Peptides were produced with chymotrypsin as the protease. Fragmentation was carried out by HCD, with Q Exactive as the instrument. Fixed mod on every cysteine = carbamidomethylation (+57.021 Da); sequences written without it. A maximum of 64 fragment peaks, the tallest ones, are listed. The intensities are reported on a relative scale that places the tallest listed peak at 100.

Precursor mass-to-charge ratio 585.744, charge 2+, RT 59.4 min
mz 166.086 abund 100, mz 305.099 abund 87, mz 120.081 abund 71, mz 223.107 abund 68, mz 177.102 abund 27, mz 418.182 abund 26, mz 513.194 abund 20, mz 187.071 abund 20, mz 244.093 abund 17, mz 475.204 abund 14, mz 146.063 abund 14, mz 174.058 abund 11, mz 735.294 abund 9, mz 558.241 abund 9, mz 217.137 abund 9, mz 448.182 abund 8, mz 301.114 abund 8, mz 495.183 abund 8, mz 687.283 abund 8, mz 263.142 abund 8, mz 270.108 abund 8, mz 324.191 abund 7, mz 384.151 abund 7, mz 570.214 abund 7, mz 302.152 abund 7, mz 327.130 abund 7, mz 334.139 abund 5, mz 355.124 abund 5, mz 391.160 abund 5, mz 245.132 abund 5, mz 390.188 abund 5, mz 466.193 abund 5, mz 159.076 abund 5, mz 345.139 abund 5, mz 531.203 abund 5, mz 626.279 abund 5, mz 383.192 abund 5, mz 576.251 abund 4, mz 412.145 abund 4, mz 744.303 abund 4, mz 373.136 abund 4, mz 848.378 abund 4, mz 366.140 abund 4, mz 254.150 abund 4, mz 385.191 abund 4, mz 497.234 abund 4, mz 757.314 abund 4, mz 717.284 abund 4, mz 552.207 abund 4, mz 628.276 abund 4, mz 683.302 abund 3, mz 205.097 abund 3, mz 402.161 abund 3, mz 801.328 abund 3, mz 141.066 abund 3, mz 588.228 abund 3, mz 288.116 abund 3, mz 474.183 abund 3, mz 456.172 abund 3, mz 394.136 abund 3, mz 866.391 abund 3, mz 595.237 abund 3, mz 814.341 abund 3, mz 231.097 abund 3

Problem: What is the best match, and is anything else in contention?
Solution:
1. [Acetyl]-MMLGTEGGEGF	99%

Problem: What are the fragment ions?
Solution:
mz,ion
120.081,immonium F
141.066,int. GT-H2O
146.063,a1
159.076,int. GT
166.086,y1
174.058,b1
187.071,int. EG
205.097,y2-H2O
217.137,int. ML-CO
223.107,y2
231.097,int. TE
244.093,int. EGG
245.132,int. ML
301.114,int. GGEG
302.152,int. MLG
305.099,b2
334.139,y3-H2O
345.139,int. GTEG
373.136,int. EGGE
390.188,a3
391.160,y4-H2O
418.182,b3
448.182,y5-H2O
466.193,y5
475.204,b4
558.241,b5-H2O
576.251,b5
595.237,y6
687.283,b6-H2O
735.294,y8-H2O
744.303,b7-H2O
801.328,b8-H2O
848.378,y9-H2O
866.391,y9

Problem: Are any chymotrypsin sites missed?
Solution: The number of missed sites is 1: after L3.

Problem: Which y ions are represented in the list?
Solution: y1, y2, y5, y6 and y9.

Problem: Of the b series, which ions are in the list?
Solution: b1, b2, b3, b4 and b5.

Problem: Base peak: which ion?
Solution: m/z 166.086 is due to y1, that is, the last residue (F), charge 1+.